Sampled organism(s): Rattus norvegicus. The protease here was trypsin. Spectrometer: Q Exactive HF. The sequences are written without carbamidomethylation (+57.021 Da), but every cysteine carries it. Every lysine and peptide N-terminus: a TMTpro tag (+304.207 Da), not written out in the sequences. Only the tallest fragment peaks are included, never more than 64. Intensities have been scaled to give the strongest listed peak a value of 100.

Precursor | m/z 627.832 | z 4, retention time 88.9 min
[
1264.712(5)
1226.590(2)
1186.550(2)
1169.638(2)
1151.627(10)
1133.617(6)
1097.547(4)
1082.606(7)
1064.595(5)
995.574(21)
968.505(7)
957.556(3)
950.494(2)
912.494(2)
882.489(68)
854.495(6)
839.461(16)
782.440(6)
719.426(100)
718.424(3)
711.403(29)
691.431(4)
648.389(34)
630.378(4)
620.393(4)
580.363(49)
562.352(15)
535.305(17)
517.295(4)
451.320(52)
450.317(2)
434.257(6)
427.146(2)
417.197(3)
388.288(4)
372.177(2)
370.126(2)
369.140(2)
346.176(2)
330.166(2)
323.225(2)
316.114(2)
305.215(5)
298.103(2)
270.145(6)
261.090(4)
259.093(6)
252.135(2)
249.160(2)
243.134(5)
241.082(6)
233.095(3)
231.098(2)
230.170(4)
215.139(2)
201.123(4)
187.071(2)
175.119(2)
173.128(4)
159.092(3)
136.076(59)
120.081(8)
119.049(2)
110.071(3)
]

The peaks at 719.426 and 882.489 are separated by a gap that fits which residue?
The difference is 163.063, which corresponds to tyrosine (Y), residue mass 163.063.

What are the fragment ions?
| m/z | ion |
|---|---|
| 136.076 | Imm-Y |
| 173.128 | int. LS-CO |
| 187.071 | int. EG |
| 201.123 | int. LS |
| 215.139 | int. TL |
| 231.098 | int. EE-CO |
| 233.095 | int. ME-CO |
| 241.082 | int. EE-H2O |
| 243.134 | int. LE |
| 259.093 | int. EE |
| 261.090 | int. ME |
| 298.103 | int. EEG-H2O |
| 305.215 | intact tag |
| 316.114 | int. EEG |
| 330.166 | int. SLE |
| 372.177 | int. LEE |
| 417.197 | int. SSLE |
| 434.257 | b1 |
| 451.320 | y1 |
| 517.295 | b2-H2O |
| 535.305 | b2 |
| 562.352 | y2-H2O |
| 580.363 | y2 |
| 620.393 | a3 |
| 630.378 | b3-H2O |
| 648.389 | b3 |
| 691.431 | a4 |
| 711.403 | y3 |
| 719.426 | b4 |
| 782.440 | y4 |
| 839.461 | y5 |
| 854.495 | a5 |
| 882.489 | b5 |
| 950.494 | y6-H2O |
| 968.505 | y6 |
| 995.574 | b6 |
| 1064.595 | b7-H2O |
| 1082.606 | b7 |
| 1097.547 | y7 |
| 1151.627 | b8-H2O |
| 1169.638 | b8 |
| 1226.590 | y8 |
| 1264.712 | b9-H2O |

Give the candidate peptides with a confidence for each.
ETLAYLSSLEEEGAMEK
Chance of being right: 99%

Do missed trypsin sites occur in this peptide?
Zero.

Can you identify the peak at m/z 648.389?
Assignment for m/z 648.389: b3, i.e. the first 3 residues (ETL), charge 1+.